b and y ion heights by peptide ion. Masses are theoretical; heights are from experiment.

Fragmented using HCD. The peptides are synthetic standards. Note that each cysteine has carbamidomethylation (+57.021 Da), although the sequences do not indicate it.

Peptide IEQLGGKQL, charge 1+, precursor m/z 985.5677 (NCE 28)
371.193 68 b3
388.255 23 y3
445.277 22 y4
484.277 49 b4
502.298 54 y5
541.298 15 b5
598.320 22 b6
615.382 29 y6
726.414 90 b7
743.441 37 y7
854.473 100 b8
872.484 26 y8

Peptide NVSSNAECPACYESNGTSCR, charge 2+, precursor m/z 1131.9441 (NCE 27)
214.119 13 b2
422.182 8 y3
573.263 23 b6
580.251 24 y5
694.294 12 y6
702.305 16 b7
781.326 45 y7
910.368 23 y8
1073.432 19 y9
1233.462 29 y10
1401.552 100 y12
1561.583 45 y13
1690.625 21 y14

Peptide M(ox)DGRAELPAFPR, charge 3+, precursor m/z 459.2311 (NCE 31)
136.589 1 y2^2+
175.119 10 y1
210.124 1 y3^2+
238.600 1 b4^2+
263.070 2 b2
272.172 12 y2
274.118 1 b5^2+
294.169 58 y5^2+
338.640 13 b6^2+
350.711 1 y6^2+
395.182 2 b7^2+
419.240 25 y3
443.708 2 b8^2+
450.751 1 y8^2+
476.192 1 b4
490.277 47 y4
528.801 1 y9^2+
547.229 2 b5
557.312 12 y10^2+
587.330 100 y5
614.825 13 y11^2+
676.272 43 b6
700.414 3 y6
789.356 19 b7
900.494 1 y8
957.446 1 b9

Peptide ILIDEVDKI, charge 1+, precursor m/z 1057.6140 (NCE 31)
227.175 100 b2
260.197 34 y2
340.259 24 b3
375.224 29 y3
455.286 30 b4
474.292 31 y4
584.329 37 b5
603.335 28 y5
683.397 17 b6
718.362 33 y6
798.424 27 b7
831.446 30 y7
926.519 17 b8
944.530 40 y8

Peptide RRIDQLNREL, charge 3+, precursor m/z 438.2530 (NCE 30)
132.102 8 y1
157.108 3 b2^2+
213.650 1 b3^2+
271.164 100 b4^2+
313.210 1 b2
335.193 6 b5^2+
391.735 4 b6^2+
417.246 2 y3
448.757 7 b7^2+
531.289 17 y4
541.320 4 b4
578.825 1 y9^2+
644.373 9 y5
772.431 30 y6
887.458 1 y7
1000.542 1 y8

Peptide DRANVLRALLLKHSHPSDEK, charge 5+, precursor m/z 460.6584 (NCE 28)
147.113 37 y1
276.155 29 y2
288.137 79 y5^2+
312.811 12 y8^3+
355.509 6 y9^3+
413.238 10 b7^2+
448.757 6 b8^2+
468.712 24 y8^2+
478.214 10 y4
505.299 13 b9^2+
529.986 8 b14^3+
561.841 31 b10^2+
575.267 16 y5
575.673 100 b15^3+
618.383 30 b11^2+
682.430 15 b12^2+

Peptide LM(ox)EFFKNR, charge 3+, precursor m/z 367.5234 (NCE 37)
175.119 70 y1
209.132 3 y3^2+
261.127 10 b2
282.666 16 y4^2+
289.162 85 y2
356.200 15 y5^2+
390.169 6 b3
417.257 94 y3
420.722 3 y6^2+
494.239 1 y7^2+
564.325 100 y4
711.394 53 y5
840.436 10 y6

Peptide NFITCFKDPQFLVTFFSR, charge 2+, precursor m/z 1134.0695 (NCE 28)
175.119 6 y1
262.119 21 b2
262.151 6 y2
375.203 22 b3
409.219 8 y3
476.250 10 b4
556.288 9 y4
636.281 7 b5
657.336 24 y5
756.404 13 y6
783.349 9 b6
816.433 2 y13^2+
869.488 8 y7
896.448 12 y14^2+
911.444 7 b7
946.972 37 y15^2+
1003.498 26 b16^2+
1003.514 26 y16^2+
1016.556 7 y8
1026.471 72 b8
1077.048 7 y17^2+
1241.668 100 y10
1356.695 42 y11
1398.651 2 b11
1484.790 14 y12
1631.858 7 y13
1791.889 2 y14
1892.936 2 y15

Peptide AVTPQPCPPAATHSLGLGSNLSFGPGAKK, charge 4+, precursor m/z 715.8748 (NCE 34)
147.113 13 y1
171.113 12 b2
250.663 3 y5^2+
272.160 12 b3
275.208 14 y2
279.174 2 y6^2+
340.194 2 y10^3+
346.245 5 y3
352.708 5 y7^2+
369.213 100 b4
396.224 9 y8^2+
403.266 5 y4
452.766 3 y9^2+
500.319 39 y5
509.788 2 y10^2+
557.341 67 y6
581.814 4 y12^2+
594.325 72 b6
666.867 4 y14^2+
670.697 4 y21^3+
704.409 52 y7
708.340 6 b14^2+
723.409 2 y15^2+
756.392 12 y23^3+
764.882 5 b15^2+
766.925 5 y16^2+
791.441 84 y8
831.429 8 y25^3+
835.455 10 y17^2+
849.935 5 b17^2+
851.408 9 b8
878.446 8 b18^2+
885.979 6 y18^2+
904.525 14 y9
921.497 9 y19^2+
957.016 5 y20^2+
978.983 15 b20^2+
1005.542 62 y21^2+
1018.568 6 y10
1134.084 50 y23^2+
1162.621 21 y12
1275.706 4 y13
1332.727 16 y14
1445.811 6 y15
1532.843 9 y16